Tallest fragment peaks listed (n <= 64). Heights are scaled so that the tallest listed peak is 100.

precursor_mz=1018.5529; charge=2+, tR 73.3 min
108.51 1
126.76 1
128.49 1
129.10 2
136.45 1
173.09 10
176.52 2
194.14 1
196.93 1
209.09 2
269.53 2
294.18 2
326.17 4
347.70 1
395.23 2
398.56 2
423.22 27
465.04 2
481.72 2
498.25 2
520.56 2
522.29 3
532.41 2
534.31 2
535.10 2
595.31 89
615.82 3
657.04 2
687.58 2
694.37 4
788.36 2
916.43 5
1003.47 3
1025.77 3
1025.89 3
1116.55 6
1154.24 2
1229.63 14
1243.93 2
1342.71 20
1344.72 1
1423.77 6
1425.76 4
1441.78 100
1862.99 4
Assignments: 173.09 y(2)+, 294.18 int VPP, 326.17 int PVE, 423.22 int PPVE, 498.25 y(5)+, 595.31 y(6)+, 694.37 y(7)+, 916.43 b(8)+, 1003.47 b(9)+, 1116.55 b(10)+, 1229.63 b(11)+, 1342.71 b(12)+, 1423.77 b(13)-H2O+, 1441.78 b(13)+
Leading candidate: KTDSDQQISILIVPPVEPG - fairly confident
Calculated monoisotopic mass: 2035.0837 Da | Mass error: +3.7 ppm

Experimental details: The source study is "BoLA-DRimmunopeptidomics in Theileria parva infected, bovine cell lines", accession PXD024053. Source organism: Bos taurus. No protease was used to prepare these peptides.